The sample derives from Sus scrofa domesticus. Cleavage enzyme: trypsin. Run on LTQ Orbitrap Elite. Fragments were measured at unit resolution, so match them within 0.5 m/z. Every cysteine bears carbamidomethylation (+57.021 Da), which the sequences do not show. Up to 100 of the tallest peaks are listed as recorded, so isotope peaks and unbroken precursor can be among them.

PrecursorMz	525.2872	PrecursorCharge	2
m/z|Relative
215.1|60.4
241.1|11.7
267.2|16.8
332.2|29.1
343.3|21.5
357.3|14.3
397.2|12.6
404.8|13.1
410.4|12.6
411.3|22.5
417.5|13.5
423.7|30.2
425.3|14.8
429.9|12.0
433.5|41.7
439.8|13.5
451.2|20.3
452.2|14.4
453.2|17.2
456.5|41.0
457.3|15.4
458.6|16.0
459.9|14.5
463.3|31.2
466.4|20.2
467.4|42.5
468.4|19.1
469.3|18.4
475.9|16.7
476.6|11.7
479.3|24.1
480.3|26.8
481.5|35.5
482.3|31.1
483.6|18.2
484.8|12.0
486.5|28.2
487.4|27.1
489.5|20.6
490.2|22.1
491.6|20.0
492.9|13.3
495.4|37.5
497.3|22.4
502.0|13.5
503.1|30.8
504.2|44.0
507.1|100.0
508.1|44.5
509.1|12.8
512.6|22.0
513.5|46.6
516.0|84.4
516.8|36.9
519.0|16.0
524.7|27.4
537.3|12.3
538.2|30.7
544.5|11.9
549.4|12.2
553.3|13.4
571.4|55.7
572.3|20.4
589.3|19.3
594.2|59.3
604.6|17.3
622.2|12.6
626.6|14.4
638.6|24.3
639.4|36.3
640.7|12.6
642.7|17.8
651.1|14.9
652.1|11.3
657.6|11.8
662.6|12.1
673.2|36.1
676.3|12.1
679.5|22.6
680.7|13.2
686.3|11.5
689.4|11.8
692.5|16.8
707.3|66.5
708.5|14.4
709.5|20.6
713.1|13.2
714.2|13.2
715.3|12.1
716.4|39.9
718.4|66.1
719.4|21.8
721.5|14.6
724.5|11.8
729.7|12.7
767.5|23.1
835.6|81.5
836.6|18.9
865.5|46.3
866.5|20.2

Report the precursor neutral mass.
By the relation M = (m/z − 1.00728) × 2, M is 1048.560 Da.

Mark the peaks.
215.1 y2 +PV, 343.3 y3 +K, 456.5 y4 +I, 571.4 y5 +D, 718.4 y6 +F, 865.5 y7 +F, 433.5 y7^2, 332.2 b3 +SPF, 479.3 b4 +F, 594.2 b5 +D, 707.3 b6 +I, 835.6 b7 +K, 516.0 precursor-18^2, 457.3 y4 isotope, 572.3 y5 isotope, 708.5 b6 isotope, 719.4 y6 isotope, 836.6 b7 isotope, 866.5 y7 isotope

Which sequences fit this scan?
SPFFDIKPV
Conf.: 0.99

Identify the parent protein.
Titin (A0A480SN35), residues 1737 to 1745 (not unique: other genes encoding it, 4).